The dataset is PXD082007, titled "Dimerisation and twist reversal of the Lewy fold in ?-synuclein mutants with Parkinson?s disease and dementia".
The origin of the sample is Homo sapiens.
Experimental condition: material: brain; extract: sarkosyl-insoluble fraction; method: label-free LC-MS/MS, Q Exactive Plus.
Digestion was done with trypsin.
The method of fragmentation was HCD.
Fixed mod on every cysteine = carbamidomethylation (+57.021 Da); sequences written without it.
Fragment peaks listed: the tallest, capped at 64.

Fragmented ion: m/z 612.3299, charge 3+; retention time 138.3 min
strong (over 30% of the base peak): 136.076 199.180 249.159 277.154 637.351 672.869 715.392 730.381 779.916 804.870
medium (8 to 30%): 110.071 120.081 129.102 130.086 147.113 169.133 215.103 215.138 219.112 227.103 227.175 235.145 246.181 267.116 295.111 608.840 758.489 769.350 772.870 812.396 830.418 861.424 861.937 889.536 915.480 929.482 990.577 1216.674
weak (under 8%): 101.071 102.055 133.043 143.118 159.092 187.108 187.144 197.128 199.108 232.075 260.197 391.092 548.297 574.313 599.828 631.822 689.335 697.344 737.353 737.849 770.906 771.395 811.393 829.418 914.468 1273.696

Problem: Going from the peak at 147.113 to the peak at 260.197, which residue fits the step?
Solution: Gap of 113.084 observed, consistent with residue mass 113.084 for leucine or isoleucine (L/I).

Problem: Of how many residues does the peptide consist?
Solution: Peptide length = 16 residues.

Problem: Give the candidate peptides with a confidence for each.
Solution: LYVDAGPETMTQRLLK (0.99)

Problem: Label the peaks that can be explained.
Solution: Y immonium at 136.08; a2 at 249.16; internal LL-CO at 199.18; y14++ at 779.92; y12++ at 672.87; y13++ at 730.38; b2 at 277.15; y11++ at 637.35; y10++ at 608.84; y1-H2O at 129.10; internal LL at 227.18; y1 at 147.11; y8 at 990.58; y1-NH3 at 130.09; y7 at 889.54; y6 at 758.49; y10 at 1216.67; internal VD at 215.10; internal PE at 227.10; y11 at 1273.70; E immonium at 102.06; y2 at 260.20; y14-H2O++ at 770.91; y3++ at 187.14; internal PE-CO at 199.11; internal VD-CO at 187.11; Q immonium at 101.07

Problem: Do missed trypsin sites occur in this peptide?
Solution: Missed after R13; count 1.

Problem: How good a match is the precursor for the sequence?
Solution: With a calculated m/z of 612.3292, the error comes to +1.1 ppm.